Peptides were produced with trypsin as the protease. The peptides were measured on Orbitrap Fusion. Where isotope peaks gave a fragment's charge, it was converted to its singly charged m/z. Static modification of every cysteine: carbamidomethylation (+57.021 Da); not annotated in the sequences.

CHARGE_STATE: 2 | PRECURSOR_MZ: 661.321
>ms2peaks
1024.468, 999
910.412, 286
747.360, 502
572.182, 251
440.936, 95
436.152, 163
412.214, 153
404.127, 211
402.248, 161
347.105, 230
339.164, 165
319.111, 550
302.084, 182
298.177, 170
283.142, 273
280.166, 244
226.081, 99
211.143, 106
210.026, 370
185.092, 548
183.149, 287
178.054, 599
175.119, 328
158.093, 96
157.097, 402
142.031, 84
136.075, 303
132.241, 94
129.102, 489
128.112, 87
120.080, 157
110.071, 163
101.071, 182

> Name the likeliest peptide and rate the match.
SPINYSEENLR (prob. 99%)

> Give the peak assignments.
175.119 -> y1, 402.248 -> y3, 747.360 -> y6, 910.412 -> y7, 1024.468 -> y8, 185.092 -> b2, 298.177 -> b3, 412.214 -> b4, 158.093 -> y1-NH3, 280.166 -> b3-H2O, 157.097 -> a2, 183.149 -> internal PI-CO, 211.143 -> internal PI, 136.075 -> immonium Y

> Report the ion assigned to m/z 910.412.
The ion y7 accounts for m/z 910.412: the last 7 residues (YSEENLR), charge 1+.

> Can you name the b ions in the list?
b2, b3 and b4.

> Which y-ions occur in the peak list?
y1, y3, y6, y7 and y8.